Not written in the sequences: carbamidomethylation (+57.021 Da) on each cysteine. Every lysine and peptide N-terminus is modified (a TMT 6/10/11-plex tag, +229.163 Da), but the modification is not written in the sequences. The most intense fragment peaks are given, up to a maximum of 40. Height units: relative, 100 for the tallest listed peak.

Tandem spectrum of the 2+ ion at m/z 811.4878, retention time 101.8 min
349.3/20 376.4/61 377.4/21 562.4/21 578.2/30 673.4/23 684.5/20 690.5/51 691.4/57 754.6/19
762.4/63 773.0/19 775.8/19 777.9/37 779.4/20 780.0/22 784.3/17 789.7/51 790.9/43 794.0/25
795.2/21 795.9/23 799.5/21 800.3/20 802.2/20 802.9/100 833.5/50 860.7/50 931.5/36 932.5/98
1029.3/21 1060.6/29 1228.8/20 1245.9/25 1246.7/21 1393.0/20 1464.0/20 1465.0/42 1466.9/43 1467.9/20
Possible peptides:
1. FSNLAAVQSVK, 99%
Modifications: only the fixed ones
Chemical formula: C68[13C]8H126N16[15N]2O20
Calculated mass: 1620.9605 Da
Precursor mass error: +0.3 ppm
Backbone bonds with an ion: 8 of 10
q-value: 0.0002
Species: Paratrimastix pyriformis
Fragment annotation: [(802.9, "parent-H2O 2+"), (932.5, "b7"), (762.4, "b5"), (376.4, "y1"), (691.4, "b4"), (789.7, "y5"), (690.5, "y4"), (833.5, "b6"), (860.7, "y6"), (931.5, "y7"), (578.2, "b3"), (1060.6, "b8"), (1245.9, "y10"), (673.4, "b4-H2O or y4-NH3"), (562.4, "y3"), (349.3, "a1"), (1228.8, "b10-H2O or y10-NH3")]

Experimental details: The sample was obtained from Paratrimastix pyriformis. Sample details: material: cells; tmt channels: differential centrifugation subcellular fractions (LOPIT). Digestion enzyme: trypsin. The fragmentation method was CID, and the measurements were made on Orbitrap Fusion. Expect fragment mass errors of up to 0.5 m/z.